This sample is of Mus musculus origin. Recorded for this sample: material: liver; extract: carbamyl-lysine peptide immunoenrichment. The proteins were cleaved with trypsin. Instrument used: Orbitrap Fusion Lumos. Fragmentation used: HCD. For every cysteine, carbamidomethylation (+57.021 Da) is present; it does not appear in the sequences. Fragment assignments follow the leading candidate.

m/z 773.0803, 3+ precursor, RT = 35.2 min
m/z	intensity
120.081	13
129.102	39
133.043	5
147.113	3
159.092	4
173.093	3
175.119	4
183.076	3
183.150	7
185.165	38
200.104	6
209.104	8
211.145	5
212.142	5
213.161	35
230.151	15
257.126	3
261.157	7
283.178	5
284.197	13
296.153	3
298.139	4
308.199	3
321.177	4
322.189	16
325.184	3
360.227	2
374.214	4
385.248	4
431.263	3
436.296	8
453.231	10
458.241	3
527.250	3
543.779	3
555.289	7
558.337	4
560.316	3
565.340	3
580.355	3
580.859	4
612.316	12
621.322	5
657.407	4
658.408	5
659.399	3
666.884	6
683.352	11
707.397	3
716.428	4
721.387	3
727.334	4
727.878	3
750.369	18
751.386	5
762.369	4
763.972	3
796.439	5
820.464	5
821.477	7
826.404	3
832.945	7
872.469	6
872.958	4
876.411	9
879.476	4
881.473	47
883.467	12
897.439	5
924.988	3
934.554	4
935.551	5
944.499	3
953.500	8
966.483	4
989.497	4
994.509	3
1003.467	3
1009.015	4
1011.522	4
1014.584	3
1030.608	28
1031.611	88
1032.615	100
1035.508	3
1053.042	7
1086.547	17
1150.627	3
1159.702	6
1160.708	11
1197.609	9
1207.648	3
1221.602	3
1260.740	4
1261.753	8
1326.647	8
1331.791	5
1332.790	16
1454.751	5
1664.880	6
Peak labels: [(147.113, "y1"), (321.177, "y3"), (458.241, "y4"), (555.289, "y5"), (612.316, "y6"), (683.352, "y7"), (796.439, "y8"), (883.467, "y9"), (1011.522, "y10"), (1197.609, "y11"), (1326.647, "y12"), (1454.751, "y13"), (727.878, "y13++"), (1664.880, "y15"), (832.945, "y15++"), (881.473, "y16++"), (924.988, "y17++"), (953.500, "y18++"), (1053.042, "y20++"), (213.161, "b2"), (284.197, "b3"), (129.102, "y1-H2O"), (994.509, "y10-NH3"), (872.469, "y16-H2O++"), (944.499, "y18-H2O++"), (1009.015, "y19-NH3++"), (185.165, "a2"), (257.126, "internal-AQG"), (308.199, "internal-PPL"), (436.296, "internal-PPLK"), (565.340, "internal-PPLKE"), (159.092, "imm(W)")]
Shortlist:
* LVAQGSPPLKEWQSLAGPHSSK: 99%
Formula: C104H165N29O31
Error: -1.5 ppm
Share of listed intensity explained: 36%
Bonds covered: 18 of 21
Observed mass: 2316.219 Da
Order not fixed by the main ion series: L1-V2, P8-L9
Another precursor seems to contribute: AHIMPAEFSSCPLNSDEAVNK [z=3] - b2 209.104, y2 261.157, b3 322.189, y3 360.227, y4 431.263, b4 453.231, b6 621.322, b7 750.369, y7 762.369, y8 876.411, b8 897.439, y9 989.497, y10 1086.547